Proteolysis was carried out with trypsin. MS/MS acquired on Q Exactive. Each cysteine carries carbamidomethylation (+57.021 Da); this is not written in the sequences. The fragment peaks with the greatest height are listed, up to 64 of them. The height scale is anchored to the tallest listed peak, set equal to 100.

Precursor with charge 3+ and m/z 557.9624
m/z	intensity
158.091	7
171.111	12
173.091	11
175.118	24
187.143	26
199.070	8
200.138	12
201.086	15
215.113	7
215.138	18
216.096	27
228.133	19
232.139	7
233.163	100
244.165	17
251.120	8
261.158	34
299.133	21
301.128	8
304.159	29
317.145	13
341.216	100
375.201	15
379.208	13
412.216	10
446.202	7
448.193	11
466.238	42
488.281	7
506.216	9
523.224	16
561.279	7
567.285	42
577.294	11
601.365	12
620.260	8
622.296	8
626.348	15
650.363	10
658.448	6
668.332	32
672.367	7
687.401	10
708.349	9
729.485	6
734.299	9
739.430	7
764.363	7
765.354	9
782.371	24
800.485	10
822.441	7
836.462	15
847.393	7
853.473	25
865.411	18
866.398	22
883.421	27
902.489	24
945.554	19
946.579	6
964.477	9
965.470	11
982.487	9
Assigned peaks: 175.118 (y1 +R), 232.139 (y2 +G), 379.208 (y3 +F), 466.238 (y4 +S), 567.285 (y5 +T), 668.332 (y6 +T), 782.371 (y7 +N), 883.421 (y8 +T), 982.487 (y9 +V), 261.158 (b2 +IF), 577.294 (b5 +SQT), 158.091 (y1-NH3), 215.113 (y2-NH3), 764.363 (y7-H2O), 765.354 (y7-NH3), 865.411 (y8-H2O), 866.398 (y8-NH3), 964.477 (y9-H2O), 965.470 (y9-NH3), 672.367 (b6-H2O), 233.163 (a2), 187.143 (int. TL-CO), 215.138 (int. TL), 216.096 (int. SQ), 299.133 (int. SQT-H2O), 317.145 (int. SQT)
What it could be:
1. IFSQTLVTNTTSFGR (99%)
Molecular formula: C74H118N20O24 | Precursor error: +1.5 ppm | Explained intensity: 52% | Cleavages seen: 11 of 14 | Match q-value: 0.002 | Precursor neutral mass: 1670.865 Da | Residues the ladder does not order: I1-F2, S3-T5